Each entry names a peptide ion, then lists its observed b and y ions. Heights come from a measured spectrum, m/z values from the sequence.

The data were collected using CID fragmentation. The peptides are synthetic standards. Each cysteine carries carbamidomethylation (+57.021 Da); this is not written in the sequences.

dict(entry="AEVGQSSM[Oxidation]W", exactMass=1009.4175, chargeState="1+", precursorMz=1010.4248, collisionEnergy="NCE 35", mz=[300.155, 352.133, 357.177, 439.165, 485.235, 526.197, 572.267, 654.255, 659.299, 711.277, 806.335, 810.345, 939.388], intensity=[14, 83, 23, 94, 128, 181, 183, 104, 134, 557, 498, 1000, 24], assignment=["b3", "y2", "b4", "y3", "b5", "y4", "b6", "y5", "b7", "y6", "b8", "y7", "y8"])

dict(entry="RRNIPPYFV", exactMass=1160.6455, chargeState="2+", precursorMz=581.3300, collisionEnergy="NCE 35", mz=[265.155, 270.672, 313.210, 319.198, 367.725, 427.252, 428.218, 449.256, 503.279, 522.791, 525.271, 540.336, 622.324, 637.389, 734.442, 735.408, 849.451, 897.505, 1005.552, 1044.574], intensity=[121, 10, 41, 28, 49, 137, 26, 266, 3, 1000, 68, 377, 772, 21, 4, 35, 8, 36, 21, 3], assignment=["y2", "b4++", "b2", "b5++", "b6++", "b3", "y3", "b7++", "y8++", "b8++", "y4", "b4", "y5", "b5", "b6", "y6", "y7", "b7", "y8", "b8"])

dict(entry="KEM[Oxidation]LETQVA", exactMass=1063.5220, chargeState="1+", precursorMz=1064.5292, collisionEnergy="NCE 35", mz=[405.180, 418.230, 518.264, 547.272, 647.307, 660.356, 748.355, 807.392, 876.413, 936.434, 975.482], intensity=[7, 5, 29, 7, 141, 9, 83, 17, 262, 22, 1000], assignment=["b3", "y4", "b4", "y5", "b5", "y6", "b6", "y7", "b7", "y8", "b8"])

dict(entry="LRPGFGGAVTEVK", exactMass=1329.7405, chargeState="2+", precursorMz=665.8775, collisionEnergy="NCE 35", mz=[246.181, 270.192, 314.682, 323.692, 343.193, 352.203, 367.245, 375.224, 378.711, 424.267, 428.245, 454.248, 476.271, 478.769, 531.285, 543.291, 571.335, 575.340, 592.825, 609.336, 628.357, 646.377, 685.378, 703.398, 756.415, 760.420, 855.484, 907.488, 956.531, 964.510, 1061.563, 1085.574, 1184.642, 1217.664], intensity=[264, 174, 27, 6, 14, 32, 64, 31, 36, 11, 245, 6, 101, 115, 146, 665, 45, 42, 178, 137, 72, 27, 27, 35, 105, 43, 264, 18, 90, 17, 473, 1000, 370, 5], assignment=["y2", "b2", "b6++", "y6++", "b7++", "y7++", "b3", "y3", "b8++", "b4", "b9++", "y9++", "y4", "b10++", "y11++", "b11++", "b5", "y5", "b12++", "y12++", "b6", "y6", "b7", "y7", "b8", "y8", "b9", "y9", "b10", "y10", "y11", "b11", "b12", "y12"])

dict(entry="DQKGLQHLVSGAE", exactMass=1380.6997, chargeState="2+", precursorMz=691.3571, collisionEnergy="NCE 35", mz=[219.098, 244.093, 276.119, 363.151, 372.188, 404.209, 420.714, 429.209, 460.751, 462.219, 477.256, 510.285, 542.293, 553.801, 569.814, 575.304, 582.312, 617.831, 633.844, 670.352, 712.362, 807.411, 840.421, 920.495, 953.505, 1010.527, 1019.563, 1106.595, 1138.621, 1163.617, 1234.654], intensity=[46, 61, 71, 329, 16, 14, 4, 42, 56, 281, 26, 135, 113, 150, 201, 165, 151, 757, 608, 141, 276, 157, 69, 327, 30, 248, 1000, 151, 65, 16, 217], assignment=["y2", "b2", "y3", "y4", "b3", "b7++", "y8++", "b4", "b8++", "y5", "y9++", "b9++", "b5", "b10++", "y11++", "y6", "b11++", "b12++", "y12++", "b6", "y7", "b7", "y8", "b8", "y9", "y10", "b9", "b10", "y11", "b11", "b12"])

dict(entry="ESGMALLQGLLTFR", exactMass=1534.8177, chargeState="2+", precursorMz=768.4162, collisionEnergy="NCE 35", mz=[274.103, 322.187, 405.144, 417.745, 423.235, 474.287, 476.181, 536.319, 566.348, 589.265, 631.868, 649.403, 660.379, 702.349, 706.425, 830.408, 834.483, 887.429, 947.567, 1000.513, 1060.651, 1113.597, 1131.688, 1214.645, 1262.729, 1319.750, 1361.713, 1406.782], intensity=[16, 149, 31, 5, 482, 32, 82, 540, 52, 210, 82, 140, 103, 326, 929, 255, 889, 95, 1000, 291, 426, 316, 237, 130, 11, 18, 69, 26], assignment=["b3", "y2", "b4", "y7++", "y3", "y8++", "b5", "y4", "y10++", "b6", "y11++", "y5", "y12++", "b7", "y6", "b8", "y7", "b9", "y8", "b10", "y9", "b11", "y10", "b12", "y11", "y12", "b13", "y13"])

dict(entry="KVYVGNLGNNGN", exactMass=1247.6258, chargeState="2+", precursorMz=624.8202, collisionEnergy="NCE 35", mz=[190.082, 228.171, 304.125, 331.187, 391.234, 416.240, 418.168, 473.261, 475.190, 490.302, 530.283, 547.324, 558.793, 588.274, 661.367, 702.317, 759.338, 774.451, 831.472, 858.406, 945.515, 1021.470, 1059.558, 1116.580, 1120.538], intensity=[32, 95, 69, 4, 451, 6, 57, 57, 608, 1000, 161, 132, 416, 453, 319, 103, 881, 980, 185, 713, 227, 362, 226, 207, 66], assignment=["y2", "b2", "y3", "b6++", "b3", "b8++", "y4", "b9++", "y5", "b4", "b10++", "b5", "b11++", "y6", "b6", "y7", "y8", "b7", "b8", "y9", "b9", "y10", "b10", "b11", "y11"])

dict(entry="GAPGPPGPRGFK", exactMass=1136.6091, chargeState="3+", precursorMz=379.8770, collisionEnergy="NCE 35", mz=[129.066, 147.113, 176.105, 226.119, 254.156, 283.140, 294.181, 302.682, 331.193, 351.203, 394.214, 428.245, 456.756, 477.246, 496.259, 505.283, 507.304, 534.267, 604.357, 631.320, 661.378, 758.431, 912.505], intensity=[87, 4, 1, 13, 2, 25, 3, 6, 2, 11, 1, 112, 92, 15, 11, 1000, 8, 10, 5, 6, 4, 1, 1], assignment=["b2", "y1", "y3++", "b3", "y4++", "b4", "y2", "y5++", "y6++", "y3", "b9++", "y8++", "y9++", "b6", "b11++", "y10++", "y4", "b7", "y5", "b8", "y6", "y7", "y9"])